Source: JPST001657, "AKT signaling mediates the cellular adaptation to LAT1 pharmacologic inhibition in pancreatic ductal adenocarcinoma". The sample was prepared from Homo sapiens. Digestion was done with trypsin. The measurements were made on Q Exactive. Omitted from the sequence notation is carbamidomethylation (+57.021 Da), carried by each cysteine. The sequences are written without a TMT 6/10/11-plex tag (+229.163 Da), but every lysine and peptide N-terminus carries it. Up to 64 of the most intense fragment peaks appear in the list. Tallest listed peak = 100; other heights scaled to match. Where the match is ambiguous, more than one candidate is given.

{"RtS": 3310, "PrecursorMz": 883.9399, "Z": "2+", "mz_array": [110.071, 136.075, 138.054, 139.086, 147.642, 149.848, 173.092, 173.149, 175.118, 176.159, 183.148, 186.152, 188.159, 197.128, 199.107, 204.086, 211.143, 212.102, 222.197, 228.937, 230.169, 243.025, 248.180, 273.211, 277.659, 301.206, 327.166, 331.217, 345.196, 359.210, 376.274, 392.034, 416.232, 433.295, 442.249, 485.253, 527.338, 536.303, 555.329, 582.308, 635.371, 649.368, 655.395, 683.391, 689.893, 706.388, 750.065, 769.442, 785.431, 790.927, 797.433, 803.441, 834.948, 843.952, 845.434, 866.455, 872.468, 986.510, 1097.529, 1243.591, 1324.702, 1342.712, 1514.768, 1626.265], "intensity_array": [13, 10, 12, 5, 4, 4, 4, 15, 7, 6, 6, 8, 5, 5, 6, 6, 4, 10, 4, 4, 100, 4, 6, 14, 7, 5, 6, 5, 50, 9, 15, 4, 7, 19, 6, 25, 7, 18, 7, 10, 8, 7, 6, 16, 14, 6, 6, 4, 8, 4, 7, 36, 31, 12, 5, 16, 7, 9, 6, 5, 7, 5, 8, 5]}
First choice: DPLQNS(+79.97)PGSEGK - confident, 99%
Modifications: phosphorylation on S6
Formula: C66[13C]8H122N17[15N]2O28P
Share of listed intensity explained: 52%
Cleavages seen: 10 of 11
Protein: Protein Jade-1 (JADE1, Q6IE81)
Position in protein: 598-609
Taxon: Homo sapiens
Order not fixed by the main ion series: S9-E10
Matched peaks: y1 = 376.274, y2 = 433.295, y4 = 649.368, y5 = 706.388, y6 = 803.441, b1 = 345.196, b2 = 442.249, b3 = 555.329, b4 = 683.391, b5 = 797.433, y6-H2O = 785.431, y7-H3PO4 = 872.468, y8-H3PO4 = 986.510, y11-H3PO4 = 1324.702, b6-H3PO4 = 866.455, a3 = 527.338, a4 = 655.395, a5 = 769.442, p-H3PO4²⁺ = 834.948, intact tag = 230.169